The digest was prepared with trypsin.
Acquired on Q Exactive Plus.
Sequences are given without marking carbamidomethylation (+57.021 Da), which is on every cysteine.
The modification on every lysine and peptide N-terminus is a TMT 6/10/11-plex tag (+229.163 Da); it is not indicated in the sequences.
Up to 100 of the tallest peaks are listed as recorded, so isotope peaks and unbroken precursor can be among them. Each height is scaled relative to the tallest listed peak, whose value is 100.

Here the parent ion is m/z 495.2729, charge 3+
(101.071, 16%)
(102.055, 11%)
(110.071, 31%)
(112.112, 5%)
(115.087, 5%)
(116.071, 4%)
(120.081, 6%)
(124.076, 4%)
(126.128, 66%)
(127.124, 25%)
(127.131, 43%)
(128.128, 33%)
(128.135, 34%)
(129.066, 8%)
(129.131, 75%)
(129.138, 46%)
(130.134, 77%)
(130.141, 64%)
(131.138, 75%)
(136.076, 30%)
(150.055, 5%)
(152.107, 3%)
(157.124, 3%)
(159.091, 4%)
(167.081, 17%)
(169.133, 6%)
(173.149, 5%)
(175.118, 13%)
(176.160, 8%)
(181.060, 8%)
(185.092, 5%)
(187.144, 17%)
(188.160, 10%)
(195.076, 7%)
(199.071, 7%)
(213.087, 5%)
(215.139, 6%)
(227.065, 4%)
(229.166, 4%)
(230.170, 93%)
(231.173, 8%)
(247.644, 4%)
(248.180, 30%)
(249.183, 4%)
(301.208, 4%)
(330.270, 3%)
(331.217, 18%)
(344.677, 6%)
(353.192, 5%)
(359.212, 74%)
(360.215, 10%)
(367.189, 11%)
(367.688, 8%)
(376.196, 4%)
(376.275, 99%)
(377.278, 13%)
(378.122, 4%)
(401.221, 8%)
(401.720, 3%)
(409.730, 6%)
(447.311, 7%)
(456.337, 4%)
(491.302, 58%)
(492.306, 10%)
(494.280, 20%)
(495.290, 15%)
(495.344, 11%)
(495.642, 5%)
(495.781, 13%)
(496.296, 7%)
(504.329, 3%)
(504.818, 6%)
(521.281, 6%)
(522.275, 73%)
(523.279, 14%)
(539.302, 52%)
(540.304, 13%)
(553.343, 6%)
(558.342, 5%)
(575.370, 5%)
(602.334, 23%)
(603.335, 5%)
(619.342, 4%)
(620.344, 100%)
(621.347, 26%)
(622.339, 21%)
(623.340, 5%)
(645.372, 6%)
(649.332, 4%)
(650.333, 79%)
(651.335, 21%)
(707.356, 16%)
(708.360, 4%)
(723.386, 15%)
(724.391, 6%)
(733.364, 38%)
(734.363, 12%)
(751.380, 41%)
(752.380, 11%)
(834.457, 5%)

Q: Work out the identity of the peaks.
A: 376.275 [y1 +K]; 491.302 [y2 +D]; 620.344 [y3 +E]; 359.212 [b1 +E]; 522.275 [b2 +Y]; 650.333 [b3 +Q]; 751.380 [b4 +T]; 602.334 [y3-H2O]; 733.364 [b4-H2O]; 331.217 [a1]; 622.339 [a3]; 723.386 [a4]; 187.144 [TI-CO internal]; 215.139 [TI internal]; 101.071 [Q immonium]; 102.055 [E immonium]; 136.076 [Y immonium]; 230.170 [cleaved tag]; 126.128 [reporter ion]; 127.124 [reporter ion]; 127.131 [reporter ion]; 128.128 [reporter ion]; 128.135 [reporter ion]; 129.131 [reporter ion]; 129.138 [reporter ion]; 130.134 [reporter ion]; 130.141 [reporter ion]; 131.138 [reporter ion]; 231.173 [cleaved tag isotope]; 360.215 [b1 isotope]; 377.278 [y1 isotope]; 492.306 [y2 isotope]; 523.279 [b2 isotope]; 603.335 [y3-H2O isotope]; 621.347 [y3 isotope]; 623.340 [a3 isotope]; 651.335 [b3 isotope]; 724.391 [a4 isotope]; 734.363 [b4-H2O isotope]; 752.380 [b4 isotope]

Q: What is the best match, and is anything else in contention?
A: EYQTIEDK
Posterior probability: 0.99